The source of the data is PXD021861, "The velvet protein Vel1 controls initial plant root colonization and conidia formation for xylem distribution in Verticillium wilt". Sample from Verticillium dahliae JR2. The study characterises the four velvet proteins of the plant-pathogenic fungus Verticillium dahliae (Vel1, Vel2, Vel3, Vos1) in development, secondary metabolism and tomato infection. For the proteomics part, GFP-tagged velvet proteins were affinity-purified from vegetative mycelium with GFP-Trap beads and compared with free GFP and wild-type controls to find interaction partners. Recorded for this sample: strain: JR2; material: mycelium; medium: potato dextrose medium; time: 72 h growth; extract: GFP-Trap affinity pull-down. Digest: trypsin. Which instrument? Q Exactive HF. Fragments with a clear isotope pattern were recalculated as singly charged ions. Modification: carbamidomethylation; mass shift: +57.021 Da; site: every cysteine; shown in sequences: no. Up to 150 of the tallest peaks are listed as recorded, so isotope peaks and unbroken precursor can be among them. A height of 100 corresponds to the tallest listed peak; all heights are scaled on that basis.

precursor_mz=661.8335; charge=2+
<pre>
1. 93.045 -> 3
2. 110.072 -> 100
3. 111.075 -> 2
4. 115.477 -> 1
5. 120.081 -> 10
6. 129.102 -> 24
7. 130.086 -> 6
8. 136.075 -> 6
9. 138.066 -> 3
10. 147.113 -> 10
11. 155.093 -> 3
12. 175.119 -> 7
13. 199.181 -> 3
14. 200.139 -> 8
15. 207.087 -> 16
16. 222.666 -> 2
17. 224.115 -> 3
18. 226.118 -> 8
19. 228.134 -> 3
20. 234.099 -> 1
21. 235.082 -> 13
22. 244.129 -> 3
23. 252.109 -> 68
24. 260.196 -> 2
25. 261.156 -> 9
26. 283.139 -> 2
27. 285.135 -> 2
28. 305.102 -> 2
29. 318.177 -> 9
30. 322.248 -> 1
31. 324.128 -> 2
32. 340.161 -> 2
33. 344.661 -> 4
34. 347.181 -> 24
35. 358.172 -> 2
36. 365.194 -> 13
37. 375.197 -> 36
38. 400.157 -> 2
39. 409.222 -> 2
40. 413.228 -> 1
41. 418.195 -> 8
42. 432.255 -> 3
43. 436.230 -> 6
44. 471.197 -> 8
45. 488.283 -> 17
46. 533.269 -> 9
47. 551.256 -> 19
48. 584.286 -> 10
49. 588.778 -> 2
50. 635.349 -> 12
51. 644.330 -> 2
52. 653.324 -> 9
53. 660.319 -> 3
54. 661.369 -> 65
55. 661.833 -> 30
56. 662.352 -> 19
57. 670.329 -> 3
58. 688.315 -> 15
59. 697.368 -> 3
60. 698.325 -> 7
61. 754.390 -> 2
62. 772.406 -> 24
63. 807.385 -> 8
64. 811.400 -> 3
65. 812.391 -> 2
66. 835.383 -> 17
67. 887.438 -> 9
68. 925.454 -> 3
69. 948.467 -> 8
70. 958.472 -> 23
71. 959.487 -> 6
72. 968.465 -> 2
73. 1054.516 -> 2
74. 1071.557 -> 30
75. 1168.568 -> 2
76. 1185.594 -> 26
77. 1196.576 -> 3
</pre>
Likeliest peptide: HNIADHFIGGNK
Chance of being right: 0.99
Alternative assignments: -
Modifications: none | Calculated mass: 1321.6527 Da | Precursor error: -0.2 ppm | Observed mass: 1321.652 Da | Order not fixed by the main ion series: none
Interpreted peaks: 110.072 = immonium H | 111.075 = immonium H 13C | 120.081 = immonium F | 129.102 = y1-H2O | 130.086 = y1-NH3 | 147.113 = y1 | 200.139 = internal NI-CO | 224.115 = a2 | 228.134 = internal NI | 234.099 = b2-H2O | 235.082 = b2-NH3 | 244.129 = y2-NH3 | 252.109 = b2 | 261.156 = y2 | 285.135 = internal HF | 318.177 = y3 | 324.128 = internal ADH | 344.661 = b6 2+ | 347.181 = b3-H2O | 358.172 = y4-NH3 | 365.194 = b3 | 375.197 = y4 | 418.195 = b7 2+ | 436.230 = b4 | 471.197 = internal ADHF | 488.283 = y5 | 551.256 = b5 | 588.778 = b11 2+ | 635.349 = y6 | 653.324 = precursor-NH3 2+ | 660.319 = a6 | 661.833 = precursor 2+ | 688.315 = b6 | 772.406 = y7 | 807.385 = a7 | 835.383 = b7 | 887.438 = y8 | 948.467 = b8 | 958.472 = y9 | 1071.557 = y10 | 1168.568 = y11-NH3 | 1185.594 = y11